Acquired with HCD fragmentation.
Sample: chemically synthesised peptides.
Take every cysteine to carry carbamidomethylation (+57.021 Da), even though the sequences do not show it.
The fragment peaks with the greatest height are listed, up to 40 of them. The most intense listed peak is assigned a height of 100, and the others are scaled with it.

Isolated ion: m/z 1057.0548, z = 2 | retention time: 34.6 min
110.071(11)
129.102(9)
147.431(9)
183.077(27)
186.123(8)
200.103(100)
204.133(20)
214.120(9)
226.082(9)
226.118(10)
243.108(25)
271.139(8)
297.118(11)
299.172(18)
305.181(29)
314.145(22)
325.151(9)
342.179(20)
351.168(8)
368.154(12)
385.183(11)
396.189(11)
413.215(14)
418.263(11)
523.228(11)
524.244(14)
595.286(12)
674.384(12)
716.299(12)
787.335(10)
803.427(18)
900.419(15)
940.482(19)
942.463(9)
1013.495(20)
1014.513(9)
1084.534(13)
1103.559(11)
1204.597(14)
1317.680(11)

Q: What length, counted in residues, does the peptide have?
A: 20 amino acid residues.

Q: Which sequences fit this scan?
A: AQVNQAALLTYHENAALTGK
Certainty: almost certain

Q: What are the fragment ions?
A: 110.071 [immonium H], 129.102 [y1-H2O], 183.077 [b2-NH3], 186.123 [y2-H2O], 200.103 [b2], 204.133 [y2], 214.120 [int. VN], 243.108 [int. NQ], 271.139 [int. QAA], 299.172 [b3], 305.181 [y3], 314.145 [int. NQA], 342.179 [int. QVN], 385.183 [int. NQAA], 396.189 [b4-NH3], 413.215 [b4], 418.263 [y4], 524.244 [b5-NH3], 595.286 [b6-NH3], 674.384 [y7], 803.427 [y8], 940.482 [y9], 1103.559 [y10], 1204.597 [y11], 1317.680 [y12]

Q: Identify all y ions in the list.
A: y2, y3, y4, y7, y8, y9, y10, y11 and y12.

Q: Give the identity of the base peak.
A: You are looking at b2 at m/z 200.103, which corresponds to the first 2 residues (AQ), charge 1+.

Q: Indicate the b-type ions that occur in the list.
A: b2, b3 and b4.